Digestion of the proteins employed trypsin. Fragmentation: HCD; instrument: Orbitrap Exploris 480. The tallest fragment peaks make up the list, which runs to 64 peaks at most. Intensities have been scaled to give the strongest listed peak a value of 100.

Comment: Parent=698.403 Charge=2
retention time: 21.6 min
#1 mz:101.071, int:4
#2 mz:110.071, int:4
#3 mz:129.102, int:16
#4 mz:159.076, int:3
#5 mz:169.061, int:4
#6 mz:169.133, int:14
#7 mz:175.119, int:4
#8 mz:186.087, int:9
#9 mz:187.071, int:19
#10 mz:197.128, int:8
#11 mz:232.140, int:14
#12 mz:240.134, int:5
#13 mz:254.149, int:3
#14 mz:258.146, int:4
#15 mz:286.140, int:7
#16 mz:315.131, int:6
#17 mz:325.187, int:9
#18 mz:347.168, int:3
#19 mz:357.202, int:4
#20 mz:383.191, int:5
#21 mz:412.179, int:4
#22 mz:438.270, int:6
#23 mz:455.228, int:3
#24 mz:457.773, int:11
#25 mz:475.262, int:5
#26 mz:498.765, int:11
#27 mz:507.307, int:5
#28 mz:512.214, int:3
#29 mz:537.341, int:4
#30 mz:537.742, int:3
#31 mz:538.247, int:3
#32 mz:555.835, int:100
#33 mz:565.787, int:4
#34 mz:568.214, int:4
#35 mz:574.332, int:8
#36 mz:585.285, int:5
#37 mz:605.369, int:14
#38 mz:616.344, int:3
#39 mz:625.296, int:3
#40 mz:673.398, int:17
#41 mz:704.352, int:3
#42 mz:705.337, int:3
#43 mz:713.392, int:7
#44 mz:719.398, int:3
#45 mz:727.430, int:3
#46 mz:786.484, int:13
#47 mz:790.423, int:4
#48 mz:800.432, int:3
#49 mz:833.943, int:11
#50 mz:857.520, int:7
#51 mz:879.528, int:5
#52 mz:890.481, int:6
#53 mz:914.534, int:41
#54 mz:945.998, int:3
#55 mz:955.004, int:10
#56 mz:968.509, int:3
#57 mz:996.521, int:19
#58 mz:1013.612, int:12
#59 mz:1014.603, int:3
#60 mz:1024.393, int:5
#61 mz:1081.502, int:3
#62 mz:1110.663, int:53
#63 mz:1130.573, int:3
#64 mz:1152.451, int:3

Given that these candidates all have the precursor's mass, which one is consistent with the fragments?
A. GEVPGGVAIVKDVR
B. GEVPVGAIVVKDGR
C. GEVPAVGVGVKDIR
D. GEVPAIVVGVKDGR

B. How many b and y ions does each candidate match? 9 for A, 18 for B, 10 for C and 13 for D.

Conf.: almost certain
Identified fragments: 159.076 a(2), 169.061 b(2)-H2O, 169.133 int. VP-CO, 175.119 y(1), 187.071 b(2), 197.128 int. VP, 232.140 y(2), 254.149 int. PVG, 258.146 a(3), 286.140 b(3), 325.187 int. PVGA, 347.168 y(3), 383.191 b(4), 438.270 int. PVGAI, 457.773 y(9)^2, 475.262 y(4), 507.307 y(10)^2, 537.341 int. PVGAIV, 555.835 y(11)^2, 574.332 y(5), 605.369 y(12)^2, 673.398 y(6), 786.484 y(7), 857.520 y(8), 914.534 y(9), 1013.612 y(10), 1110.663 y(11)